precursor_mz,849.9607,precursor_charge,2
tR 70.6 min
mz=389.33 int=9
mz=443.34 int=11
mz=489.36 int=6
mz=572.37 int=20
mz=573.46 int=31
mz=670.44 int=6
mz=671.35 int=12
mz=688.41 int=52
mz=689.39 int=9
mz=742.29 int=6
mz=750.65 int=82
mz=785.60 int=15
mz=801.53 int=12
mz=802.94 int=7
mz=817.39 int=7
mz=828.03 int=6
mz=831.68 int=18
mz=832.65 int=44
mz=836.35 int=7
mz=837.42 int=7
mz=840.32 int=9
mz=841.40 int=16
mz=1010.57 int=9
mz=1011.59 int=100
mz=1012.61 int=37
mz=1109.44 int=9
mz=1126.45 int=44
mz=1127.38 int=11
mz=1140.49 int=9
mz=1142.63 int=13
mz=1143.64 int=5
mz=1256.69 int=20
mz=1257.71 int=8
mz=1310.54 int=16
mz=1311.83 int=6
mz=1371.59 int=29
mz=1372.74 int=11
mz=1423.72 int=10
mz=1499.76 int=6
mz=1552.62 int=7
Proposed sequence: AQKDNMPLLDAIIEK [high]
Modifications: none | Chemical formula: C74H127N19O24S | Calculated mass: 1697.9022 Da | Precursor mass error: +2.7 ppm | Backbone bonds with an ion: 11 of 14 | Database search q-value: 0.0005 | Neutral mass: 1697.907 Da
Fragment ions: 389.33: y3 | 573.46: y5 | 801.53: y7 | 1011.59: y9 | 1142.63: y10 | 1256.69: y11 | 1371.59: y12 | 1499.76: y13 | 750.65: y13²⁺ | 443.34: b4 | 785.60: b7 | 1126.45: b10 | 1310.54: b12 | 1423.72: b13 | 1552.62: b14 | 1109.44: b10-NH3 | 671.35: b6-NH3 or y6-NH3 | 688.41: y6 or b6 | 1012.61: y9 isotope | 1127.38: b10 isotope | 1143.64: y10 isotope | 1257.71: y11 isotope | 1372.74: y12 isotope

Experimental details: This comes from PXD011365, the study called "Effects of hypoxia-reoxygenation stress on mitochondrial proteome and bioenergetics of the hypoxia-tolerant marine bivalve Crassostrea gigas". The sample was sourced from Magallana gigas. Sample conditions: material: gill mitochondria. Digestion was done with trypsin. The method of fragmentation was CID. Fragment tolerance: 0.5 m/z.